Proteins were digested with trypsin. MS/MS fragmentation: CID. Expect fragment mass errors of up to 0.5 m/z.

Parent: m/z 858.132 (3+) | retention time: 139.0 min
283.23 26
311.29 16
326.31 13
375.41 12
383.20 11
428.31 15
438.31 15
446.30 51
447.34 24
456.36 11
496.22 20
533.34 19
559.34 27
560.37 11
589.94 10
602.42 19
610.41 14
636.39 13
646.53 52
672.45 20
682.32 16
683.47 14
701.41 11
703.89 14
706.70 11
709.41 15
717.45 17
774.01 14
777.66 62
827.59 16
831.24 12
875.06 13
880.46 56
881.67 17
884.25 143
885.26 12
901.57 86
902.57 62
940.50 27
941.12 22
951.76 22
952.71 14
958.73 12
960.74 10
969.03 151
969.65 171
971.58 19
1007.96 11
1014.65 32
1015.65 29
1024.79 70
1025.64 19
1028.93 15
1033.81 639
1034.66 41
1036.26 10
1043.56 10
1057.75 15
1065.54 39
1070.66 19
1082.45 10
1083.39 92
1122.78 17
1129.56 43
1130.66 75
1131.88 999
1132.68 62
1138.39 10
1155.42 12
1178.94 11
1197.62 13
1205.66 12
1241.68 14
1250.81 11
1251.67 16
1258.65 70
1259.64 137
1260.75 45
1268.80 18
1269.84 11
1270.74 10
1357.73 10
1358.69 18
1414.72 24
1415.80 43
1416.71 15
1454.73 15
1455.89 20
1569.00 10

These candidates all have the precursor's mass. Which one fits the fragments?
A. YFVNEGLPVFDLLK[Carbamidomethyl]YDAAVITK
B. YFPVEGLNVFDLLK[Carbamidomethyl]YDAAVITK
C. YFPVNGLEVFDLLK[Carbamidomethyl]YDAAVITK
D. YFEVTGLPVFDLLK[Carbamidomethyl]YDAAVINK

YFPVEGLNVFDLLK[Carbamidomethyl]YDAAVITK, listed as B.

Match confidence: highly likely, 90%
Annotation: 283.23 [a2]; 777.66 [y13^2]; 880.46 [y8]; 884.25 [y15^2]; 940.50 [y16^2]; 969.03 [y17^2]; 1024.79 [y18-H2O^2]; 1033.81 [y18^2]; 1065.54 [y9]; 1083.39 [y19^2]; 1131.88 [y20^2]